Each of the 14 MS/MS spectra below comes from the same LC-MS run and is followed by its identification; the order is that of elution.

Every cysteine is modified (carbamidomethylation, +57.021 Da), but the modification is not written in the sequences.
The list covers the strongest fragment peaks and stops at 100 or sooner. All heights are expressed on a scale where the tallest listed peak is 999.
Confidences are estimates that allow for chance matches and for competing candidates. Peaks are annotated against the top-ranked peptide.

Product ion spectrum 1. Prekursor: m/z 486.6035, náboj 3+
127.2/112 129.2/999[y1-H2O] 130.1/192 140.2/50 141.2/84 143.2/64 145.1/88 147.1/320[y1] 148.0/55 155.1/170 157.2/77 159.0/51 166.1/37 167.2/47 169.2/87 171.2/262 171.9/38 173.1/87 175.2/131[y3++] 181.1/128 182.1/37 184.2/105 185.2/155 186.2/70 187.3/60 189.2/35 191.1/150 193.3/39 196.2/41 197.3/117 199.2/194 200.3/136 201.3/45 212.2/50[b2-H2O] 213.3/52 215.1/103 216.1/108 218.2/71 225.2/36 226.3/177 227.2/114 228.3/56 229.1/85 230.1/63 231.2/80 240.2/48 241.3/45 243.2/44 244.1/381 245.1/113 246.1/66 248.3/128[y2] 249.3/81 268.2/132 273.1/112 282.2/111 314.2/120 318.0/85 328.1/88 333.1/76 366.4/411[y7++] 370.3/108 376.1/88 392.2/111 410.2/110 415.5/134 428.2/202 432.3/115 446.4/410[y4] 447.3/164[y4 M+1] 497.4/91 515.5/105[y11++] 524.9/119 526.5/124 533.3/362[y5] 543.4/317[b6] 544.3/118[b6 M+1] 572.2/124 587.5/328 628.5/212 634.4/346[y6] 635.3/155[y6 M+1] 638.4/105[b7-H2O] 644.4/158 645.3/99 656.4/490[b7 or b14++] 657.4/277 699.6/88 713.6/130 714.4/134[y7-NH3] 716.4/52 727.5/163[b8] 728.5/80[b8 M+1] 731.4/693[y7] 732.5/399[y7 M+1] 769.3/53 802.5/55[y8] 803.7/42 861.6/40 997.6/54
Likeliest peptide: KTAQGGIAPTSPTTK [near certain, 99%]
Molecular formula: C62H108N18O22
Theoretical neutral mass: 1456.7886 Da
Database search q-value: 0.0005

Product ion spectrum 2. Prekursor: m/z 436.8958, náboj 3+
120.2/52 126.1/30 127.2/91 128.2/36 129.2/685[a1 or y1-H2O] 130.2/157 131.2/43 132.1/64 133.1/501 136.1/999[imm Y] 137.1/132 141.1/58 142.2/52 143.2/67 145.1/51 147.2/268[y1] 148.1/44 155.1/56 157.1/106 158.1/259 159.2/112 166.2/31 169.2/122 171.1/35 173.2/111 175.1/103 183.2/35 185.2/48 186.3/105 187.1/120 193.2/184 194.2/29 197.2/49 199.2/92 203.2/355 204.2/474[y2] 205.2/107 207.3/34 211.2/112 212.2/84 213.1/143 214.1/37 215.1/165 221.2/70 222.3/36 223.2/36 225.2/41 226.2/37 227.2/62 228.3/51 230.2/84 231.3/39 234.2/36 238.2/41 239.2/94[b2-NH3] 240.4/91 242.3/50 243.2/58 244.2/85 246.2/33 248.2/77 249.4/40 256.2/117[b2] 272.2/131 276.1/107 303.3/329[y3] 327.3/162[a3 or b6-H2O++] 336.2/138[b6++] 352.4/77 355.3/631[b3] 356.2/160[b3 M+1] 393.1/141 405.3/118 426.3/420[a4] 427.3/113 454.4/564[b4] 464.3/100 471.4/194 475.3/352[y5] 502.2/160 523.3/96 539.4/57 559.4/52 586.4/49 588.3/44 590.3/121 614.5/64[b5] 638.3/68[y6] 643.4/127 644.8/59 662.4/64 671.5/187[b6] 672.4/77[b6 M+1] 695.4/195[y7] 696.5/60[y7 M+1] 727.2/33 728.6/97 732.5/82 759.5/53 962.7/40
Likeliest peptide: RVVVCGYGDVGK [near certain, 99%]
Molecular formula: C56H93N17O17S
Theoretical neutral mass: 1307.6656 Da
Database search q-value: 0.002

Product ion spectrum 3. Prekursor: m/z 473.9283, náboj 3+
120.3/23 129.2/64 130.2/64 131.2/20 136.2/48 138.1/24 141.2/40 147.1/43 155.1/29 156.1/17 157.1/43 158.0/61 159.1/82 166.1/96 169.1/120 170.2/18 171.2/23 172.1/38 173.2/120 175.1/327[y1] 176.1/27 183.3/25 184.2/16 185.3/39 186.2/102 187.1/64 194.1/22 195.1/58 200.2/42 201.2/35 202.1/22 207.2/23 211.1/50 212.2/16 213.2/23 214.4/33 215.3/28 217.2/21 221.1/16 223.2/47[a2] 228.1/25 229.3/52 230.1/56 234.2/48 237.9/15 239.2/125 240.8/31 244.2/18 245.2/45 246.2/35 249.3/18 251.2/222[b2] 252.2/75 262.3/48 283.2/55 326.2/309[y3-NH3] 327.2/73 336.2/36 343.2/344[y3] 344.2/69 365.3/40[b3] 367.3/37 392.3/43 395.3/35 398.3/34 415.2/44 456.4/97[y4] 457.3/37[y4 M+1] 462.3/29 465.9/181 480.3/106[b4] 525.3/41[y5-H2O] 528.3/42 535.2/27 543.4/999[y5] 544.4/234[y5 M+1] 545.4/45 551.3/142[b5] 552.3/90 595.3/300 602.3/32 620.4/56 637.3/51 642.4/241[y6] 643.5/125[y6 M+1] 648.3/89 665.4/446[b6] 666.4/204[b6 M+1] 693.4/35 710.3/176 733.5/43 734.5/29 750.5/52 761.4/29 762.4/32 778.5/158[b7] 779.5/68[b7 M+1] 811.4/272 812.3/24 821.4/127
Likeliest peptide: LHNDANIVSIPAR [near certain, 99%]
Molecular formula: C61H102N20O19
Theoretical neutral mass: 1418.7630 Da
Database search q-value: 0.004

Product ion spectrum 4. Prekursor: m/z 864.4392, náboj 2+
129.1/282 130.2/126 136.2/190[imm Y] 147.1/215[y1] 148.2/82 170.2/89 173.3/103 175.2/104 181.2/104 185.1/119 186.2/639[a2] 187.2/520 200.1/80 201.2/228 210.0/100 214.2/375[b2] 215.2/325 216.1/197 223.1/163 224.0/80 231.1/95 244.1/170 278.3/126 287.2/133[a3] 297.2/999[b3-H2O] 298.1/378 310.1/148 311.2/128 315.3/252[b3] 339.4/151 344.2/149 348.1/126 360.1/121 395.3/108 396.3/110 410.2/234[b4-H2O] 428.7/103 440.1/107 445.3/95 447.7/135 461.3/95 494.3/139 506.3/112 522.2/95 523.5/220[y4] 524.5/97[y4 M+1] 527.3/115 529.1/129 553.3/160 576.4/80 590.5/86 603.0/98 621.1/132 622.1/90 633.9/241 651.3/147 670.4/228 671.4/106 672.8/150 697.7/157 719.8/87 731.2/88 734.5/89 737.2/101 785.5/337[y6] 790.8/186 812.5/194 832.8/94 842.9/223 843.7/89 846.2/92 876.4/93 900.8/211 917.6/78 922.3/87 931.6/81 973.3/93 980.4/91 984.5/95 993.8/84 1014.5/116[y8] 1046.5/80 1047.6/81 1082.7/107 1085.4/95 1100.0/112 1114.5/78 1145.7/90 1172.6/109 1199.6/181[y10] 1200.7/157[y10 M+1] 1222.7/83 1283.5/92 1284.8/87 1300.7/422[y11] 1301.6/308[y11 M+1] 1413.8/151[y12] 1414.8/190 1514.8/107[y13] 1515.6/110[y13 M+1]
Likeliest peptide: NVTITNANDYVYGRK [near certain, 99%]
Molecular formula: C75H118N22O25
Theoretical neutral mass: 1726.8638 Da
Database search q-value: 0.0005

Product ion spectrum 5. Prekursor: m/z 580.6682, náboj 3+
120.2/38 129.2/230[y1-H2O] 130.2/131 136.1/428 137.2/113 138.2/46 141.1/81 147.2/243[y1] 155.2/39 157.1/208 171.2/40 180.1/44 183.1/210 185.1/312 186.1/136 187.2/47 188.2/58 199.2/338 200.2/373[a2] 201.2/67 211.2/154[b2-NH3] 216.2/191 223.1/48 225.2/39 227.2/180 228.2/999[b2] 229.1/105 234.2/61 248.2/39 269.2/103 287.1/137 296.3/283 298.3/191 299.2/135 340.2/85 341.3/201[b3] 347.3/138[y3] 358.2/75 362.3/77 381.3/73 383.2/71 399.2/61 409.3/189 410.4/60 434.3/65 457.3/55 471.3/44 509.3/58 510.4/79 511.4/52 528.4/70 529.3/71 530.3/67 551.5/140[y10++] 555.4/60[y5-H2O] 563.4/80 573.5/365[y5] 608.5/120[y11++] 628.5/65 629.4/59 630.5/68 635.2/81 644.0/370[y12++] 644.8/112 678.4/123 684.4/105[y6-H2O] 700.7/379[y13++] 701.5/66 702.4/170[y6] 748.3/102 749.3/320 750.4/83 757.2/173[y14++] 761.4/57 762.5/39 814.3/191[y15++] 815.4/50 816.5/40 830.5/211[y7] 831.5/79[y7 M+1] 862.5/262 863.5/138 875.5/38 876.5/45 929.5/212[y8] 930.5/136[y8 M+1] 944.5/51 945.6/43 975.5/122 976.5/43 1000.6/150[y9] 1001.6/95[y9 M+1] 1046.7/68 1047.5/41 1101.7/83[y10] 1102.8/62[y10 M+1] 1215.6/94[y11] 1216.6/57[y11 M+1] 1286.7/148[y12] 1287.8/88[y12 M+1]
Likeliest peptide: INIIANTAVKEPESLK [near certain, 99%]
Molecular formula: C77H134N20O25
Theoretical neutral mass: 1738.9829 Da
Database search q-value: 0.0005

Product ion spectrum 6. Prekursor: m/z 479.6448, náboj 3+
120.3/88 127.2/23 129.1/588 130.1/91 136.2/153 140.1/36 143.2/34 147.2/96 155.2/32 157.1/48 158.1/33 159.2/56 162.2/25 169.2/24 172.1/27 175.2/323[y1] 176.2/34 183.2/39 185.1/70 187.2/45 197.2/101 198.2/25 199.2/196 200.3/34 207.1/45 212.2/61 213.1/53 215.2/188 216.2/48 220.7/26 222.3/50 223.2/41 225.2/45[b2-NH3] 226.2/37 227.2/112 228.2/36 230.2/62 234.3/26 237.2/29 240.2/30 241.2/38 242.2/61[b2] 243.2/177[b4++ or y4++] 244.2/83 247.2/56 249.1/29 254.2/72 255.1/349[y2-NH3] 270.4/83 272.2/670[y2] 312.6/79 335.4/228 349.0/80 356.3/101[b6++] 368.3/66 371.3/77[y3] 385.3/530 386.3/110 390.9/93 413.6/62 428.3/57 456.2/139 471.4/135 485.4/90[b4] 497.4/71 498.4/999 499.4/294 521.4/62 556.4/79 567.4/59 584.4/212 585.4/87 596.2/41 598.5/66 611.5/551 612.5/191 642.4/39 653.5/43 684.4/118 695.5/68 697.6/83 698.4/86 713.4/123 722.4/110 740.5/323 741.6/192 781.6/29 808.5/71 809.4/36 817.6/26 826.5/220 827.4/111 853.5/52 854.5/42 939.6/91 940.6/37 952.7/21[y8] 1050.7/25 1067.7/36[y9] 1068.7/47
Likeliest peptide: IKKDIIEILVPR [near certain, 99%]
Molecular formula: C67H121N17O17
Theoretical neutral mass: 1435.9126 Da
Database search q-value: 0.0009

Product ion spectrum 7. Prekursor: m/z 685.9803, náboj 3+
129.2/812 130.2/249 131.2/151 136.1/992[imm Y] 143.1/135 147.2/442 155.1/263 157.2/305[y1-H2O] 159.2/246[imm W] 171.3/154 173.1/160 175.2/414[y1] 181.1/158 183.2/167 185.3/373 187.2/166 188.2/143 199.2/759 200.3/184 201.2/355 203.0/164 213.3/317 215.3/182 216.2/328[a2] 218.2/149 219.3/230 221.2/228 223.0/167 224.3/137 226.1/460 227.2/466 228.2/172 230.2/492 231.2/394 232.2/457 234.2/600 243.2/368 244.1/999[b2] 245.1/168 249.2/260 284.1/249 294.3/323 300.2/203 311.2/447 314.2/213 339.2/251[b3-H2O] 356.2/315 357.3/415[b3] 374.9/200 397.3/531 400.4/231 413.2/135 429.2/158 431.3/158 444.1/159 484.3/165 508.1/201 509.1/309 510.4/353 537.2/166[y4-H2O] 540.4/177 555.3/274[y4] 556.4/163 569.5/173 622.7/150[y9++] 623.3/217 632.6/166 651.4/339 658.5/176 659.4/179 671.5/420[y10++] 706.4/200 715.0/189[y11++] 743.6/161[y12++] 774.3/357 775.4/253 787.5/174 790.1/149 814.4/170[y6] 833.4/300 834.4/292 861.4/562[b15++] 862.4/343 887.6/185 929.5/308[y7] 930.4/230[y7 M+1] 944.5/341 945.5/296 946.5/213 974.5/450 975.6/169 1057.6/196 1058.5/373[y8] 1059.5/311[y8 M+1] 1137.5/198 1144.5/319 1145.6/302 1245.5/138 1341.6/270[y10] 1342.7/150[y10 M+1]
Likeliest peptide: ENILTGSPWEDKMGYCR [near certain, 99%]
Molecular formula: C88H134N24O29S2
Theoretical neutral mass: 2054.9190 Da
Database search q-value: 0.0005

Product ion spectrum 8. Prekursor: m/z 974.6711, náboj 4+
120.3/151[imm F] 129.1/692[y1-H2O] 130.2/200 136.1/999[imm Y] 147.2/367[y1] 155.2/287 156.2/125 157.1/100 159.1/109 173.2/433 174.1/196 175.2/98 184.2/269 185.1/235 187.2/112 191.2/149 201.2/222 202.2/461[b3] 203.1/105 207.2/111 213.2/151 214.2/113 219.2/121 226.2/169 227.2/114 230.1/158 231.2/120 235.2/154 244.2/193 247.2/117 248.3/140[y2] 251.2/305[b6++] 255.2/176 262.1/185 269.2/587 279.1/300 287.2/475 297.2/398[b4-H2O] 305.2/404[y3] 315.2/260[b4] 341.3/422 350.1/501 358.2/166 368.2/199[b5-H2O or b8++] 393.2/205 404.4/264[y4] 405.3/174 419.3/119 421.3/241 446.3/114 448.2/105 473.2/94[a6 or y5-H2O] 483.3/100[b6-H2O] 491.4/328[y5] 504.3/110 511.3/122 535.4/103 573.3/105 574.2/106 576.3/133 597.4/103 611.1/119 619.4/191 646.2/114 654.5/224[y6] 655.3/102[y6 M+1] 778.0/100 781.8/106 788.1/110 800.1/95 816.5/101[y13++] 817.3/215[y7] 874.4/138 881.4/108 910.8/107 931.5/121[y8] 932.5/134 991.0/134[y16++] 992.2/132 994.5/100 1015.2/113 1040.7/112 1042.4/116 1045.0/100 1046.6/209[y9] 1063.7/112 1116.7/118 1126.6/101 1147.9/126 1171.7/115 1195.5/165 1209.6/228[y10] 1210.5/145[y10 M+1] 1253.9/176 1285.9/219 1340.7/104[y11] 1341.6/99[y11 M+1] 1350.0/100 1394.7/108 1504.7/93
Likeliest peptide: GGSIADYAFNDSDPEKM[+15.9949]TAYDKYMYDNYYSVGTK [near certain, 98%]
Molecular formula: C172H243N39O61S2
Theoretical neutral mass: 3894.6553 Da
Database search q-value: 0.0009

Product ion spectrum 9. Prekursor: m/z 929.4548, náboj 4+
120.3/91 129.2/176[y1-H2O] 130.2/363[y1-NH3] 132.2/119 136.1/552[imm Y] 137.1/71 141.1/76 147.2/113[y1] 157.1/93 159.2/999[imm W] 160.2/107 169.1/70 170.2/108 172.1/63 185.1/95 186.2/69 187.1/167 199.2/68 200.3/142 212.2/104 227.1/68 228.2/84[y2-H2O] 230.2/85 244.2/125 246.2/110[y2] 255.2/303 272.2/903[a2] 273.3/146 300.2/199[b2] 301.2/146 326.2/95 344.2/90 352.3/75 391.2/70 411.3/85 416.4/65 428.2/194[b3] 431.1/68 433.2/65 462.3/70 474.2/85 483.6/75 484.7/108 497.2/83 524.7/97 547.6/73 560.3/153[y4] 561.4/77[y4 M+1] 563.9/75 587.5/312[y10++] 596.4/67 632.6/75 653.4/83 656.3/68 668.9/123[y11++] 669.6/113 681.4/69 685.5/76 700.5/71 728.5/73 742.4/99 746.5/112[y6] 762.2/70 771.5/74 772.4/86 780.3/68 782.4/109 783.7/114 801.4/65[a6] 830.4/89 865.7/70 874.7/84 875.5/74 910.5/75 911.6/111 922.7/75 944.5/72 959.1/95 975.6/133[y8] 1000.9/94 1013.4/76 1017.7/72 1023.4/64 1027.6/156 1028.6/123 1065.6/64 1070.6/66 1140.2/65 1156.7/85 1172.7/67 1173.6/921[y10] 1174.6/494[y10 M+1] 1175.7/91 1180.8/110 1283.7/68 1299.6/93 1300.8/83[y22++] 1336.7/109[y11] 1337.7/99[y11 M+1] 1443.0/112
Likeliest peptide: WIQTNWANTQIKDFTGNSSWYPTTQADKWVK [very likely, 90%]
Molecular formula: C171H244N44O50
Theoretical neutral mass: 3713.7903 Da
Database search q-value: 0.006

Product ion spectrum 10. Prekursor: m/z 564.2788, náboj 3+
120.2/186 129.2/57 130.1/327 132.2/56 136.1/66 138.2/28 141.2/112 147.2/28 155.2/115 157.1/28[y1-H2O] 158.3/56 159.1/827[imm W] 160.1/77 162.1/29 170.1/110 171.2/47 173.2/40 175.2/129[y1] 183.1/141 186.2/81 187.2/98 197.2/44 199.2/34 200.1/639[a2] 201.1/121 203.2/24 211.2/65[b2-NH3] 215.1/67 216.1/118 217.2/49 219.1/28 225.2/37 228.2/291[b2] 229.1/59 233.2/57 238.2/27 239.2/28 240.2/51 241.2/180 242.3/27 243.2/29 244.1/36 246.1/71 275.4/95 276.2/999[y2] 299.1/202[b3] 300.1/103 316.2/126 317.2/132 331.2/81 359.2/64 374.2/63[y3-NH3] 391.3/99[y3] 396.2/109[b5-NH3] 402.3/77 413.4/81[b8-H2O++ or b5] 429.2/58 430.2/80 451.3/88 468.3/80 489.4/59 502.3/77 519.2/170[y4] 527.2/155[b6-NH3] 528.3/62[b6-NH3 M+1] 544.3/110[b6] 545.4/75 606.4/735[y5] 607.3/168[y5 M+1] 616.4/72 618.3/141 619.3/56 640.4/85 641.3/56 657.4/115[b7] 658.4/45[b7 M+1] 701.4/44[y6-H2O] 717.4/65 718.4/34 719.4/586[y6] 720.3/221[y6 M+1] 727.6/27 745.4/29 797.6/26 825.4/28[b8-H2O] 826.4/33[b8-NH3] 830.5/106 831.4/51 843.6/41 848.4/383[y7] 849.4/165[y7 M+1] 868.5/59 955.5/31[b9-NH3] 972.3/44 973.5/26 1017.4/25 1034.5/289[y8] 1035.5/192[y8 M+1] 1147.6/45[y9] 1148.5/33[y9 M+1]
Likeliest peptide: NLAGGMIWELSQDTR [near certain, 99%]
Molecular formula: C72H115N21O24S
Theoretical neutral mass: 1689.8145 Da
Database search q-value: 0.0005

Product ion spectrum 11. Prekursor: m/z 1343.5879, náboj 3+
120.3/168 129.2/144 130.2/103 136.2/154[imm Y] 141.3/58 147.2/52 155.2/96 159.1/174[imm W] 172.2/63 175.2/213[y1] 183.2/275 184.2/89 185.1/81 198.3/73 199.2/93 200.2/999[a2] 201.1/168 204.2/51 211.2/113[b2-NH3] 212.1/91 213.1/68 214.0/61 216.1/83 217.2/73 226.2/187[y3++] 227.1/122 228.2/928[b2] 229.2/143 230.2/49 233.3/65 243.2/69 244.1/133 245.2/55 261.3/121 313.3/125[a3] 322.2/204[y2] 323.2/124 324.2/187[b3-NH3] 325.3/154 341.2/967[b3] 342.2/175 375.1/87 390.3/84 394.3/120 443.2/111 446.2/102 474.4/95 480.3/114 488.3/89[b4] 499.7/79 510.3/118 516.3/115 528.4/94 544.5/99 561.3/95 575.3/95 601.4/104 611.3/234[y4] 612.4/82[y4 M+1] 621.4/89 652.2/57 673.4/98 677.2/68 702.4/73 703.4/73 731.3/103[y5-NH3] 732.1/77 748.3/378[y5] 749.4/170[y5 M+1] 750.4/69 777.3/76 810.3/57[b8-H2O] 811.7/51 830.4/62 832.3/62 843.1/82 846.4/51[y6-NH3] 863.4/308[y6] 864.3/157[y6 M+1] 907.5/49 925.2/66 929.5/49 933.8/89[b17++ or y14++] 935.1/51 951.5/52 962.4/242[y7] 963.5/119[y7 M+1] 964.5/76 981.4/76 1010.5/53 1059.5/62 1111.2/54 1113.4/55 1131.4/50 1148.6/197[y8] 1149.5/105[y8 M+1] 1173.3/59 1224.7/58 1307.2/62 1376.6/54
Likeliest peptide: NLIFEGPGAYDTDGWDNAILDECTNVWVDHCEFR [very likely, 90%]
Molecular formula: C177H250N46O59S2
Theoretical neutral mass: 4027.7418 Da
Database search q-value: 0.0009

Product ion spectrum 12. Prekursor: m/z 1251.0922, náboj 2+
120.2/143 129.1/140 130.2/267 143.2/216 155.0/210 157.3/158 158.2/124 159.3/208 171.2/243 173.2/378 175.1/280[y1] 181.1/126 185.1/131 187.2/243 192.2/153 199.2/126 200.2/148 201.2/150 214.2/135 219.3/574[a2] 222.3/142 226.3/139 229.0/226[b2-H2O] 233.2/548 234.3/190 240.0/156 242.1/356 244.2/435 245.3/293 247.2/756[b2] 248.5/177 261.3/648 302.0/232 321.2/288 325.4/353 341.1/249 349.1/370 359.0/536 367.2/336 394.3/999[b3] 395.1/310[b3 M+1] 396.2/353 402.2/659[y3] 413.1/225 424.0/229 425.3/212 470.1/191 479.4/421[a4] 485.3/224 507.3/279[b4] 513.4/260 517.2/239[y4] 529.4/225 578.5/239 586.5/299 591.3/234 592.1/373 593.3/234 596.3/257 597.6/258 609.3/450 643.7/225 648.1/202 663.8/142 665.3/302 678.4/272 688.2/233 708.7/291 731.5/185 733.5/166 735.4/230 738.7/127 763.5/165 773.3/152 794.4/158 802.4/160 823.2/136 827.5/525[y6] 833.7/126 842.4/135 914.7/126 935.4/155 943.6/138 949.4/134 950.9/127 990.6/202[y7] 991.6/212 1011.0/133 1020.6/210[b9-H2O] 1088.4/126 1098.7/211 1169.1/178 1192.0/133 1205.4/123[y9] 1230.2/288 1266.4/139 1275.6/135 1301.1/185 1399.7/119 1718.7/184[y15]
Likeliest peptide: FVFLFEPGTNSGNTYYFDNLR [near certain, 99%]
Molecular formula: C118H161N27O34
Theoretical neutral mass: 2500.1699 Da
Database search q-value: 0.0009

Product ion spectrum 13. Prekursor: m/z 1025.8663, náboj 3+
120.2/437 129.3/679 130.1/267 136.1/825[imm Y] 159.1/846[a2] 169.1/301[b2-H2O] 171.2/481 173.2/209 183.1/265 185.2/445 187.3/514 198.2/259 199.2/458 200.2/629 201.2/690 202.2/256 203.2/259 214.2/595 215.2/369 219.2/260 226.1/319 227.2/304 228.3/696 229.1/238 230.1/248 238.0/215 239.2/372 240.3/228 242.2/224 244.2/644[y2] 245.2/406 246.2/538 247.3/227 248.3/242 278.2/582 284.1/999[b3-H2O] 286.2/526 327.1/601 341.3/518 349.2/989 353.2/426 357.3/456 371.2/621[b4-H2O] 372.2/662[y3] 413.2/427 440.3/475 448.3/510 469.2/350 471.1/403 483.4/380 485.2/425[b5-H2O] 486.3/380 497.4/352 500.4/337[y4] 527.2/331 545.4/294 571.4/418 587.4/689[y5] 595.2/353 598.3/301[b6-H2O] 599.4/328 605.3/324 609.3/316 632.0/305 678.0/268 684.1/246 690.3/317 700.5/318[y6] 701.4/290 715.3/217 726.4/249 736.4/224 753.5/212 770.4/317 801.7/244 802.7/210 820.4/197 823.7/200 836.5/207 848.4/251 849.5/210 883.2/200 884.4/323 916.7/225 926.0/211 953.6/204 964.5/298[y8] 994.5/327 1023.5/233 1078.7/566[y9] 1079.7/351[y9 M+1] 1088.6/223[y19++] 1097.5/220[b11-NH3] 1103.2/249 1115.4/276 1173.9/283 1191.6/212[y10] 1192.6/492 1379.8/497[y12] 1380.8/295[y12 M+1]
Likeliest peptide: EGDSNLDGIVNILDIQSTLNYTLSQKPK [very likely, 90%]
Molecular formula: C133H219N35O48
Theoretical neutral mass: 3074.5772 Da
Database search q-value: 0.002

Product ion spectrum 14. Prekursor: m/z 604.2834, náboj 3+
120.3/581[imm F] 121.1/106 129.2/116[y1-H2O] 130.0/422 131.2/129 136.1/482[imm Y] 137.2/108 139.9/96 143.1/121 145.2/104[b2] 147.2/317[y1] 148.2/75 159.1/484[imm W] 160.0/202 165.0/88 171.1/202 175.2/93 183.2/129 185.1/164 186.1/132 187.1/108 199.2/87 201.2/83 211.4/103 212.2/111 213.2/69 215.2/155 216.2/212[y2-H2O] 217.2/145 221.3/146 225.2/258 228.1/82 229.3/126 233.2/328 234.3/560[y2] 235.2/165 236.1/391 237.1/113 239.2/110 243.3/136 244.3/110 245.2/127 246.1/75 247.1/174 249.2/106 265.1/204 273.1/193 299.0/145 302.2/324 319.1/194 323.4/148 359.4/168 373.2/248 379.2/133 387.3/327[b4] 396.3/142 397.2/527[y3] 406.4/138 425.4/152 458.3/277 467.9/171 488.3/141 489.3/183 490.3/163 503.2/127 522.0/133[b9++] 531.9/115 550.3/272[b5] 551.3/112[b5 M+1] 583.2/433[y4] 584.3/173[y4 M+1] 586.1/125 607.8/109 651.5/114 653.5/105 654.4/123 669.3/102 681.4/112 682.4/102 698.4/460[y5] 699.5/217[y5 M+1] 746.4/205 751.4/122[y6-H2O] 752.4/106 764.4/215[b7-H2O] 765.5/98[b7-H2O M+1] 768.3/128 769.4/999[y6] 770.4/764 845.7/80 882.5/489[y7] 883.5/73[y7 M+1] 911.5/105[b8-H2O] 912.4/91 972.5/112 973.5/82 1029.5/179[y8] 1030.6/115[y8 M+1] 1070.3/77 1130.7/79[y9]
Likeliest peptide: SGIEYMTFLADWYSK [near certain, 99%]
Molecular formula: C85H119N17O25S
Theoretical neutral mass: 1809.8284 Da
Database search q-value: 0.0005

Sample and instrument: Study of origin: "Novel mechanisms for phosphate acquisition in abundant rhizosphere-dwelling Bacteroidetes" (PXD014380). The sample originates from Flavobacterium sp. 316. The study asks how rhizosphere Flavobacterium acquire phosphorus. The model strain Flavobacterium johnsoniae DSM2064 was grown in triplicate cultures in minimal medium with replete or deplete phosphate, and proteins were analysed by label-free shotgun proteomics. Conditions of this sample: strain: DSM2064 (UW101); treatment: phosphate replete; dose: 1.4 mM KH2PO4; medium: Minimal A medium with glucose. Digestion of the proteins employed trypsin. Mass spectrometer: Orbitrap Fusion ETD. Fragment tolerance: 0.5 m/z.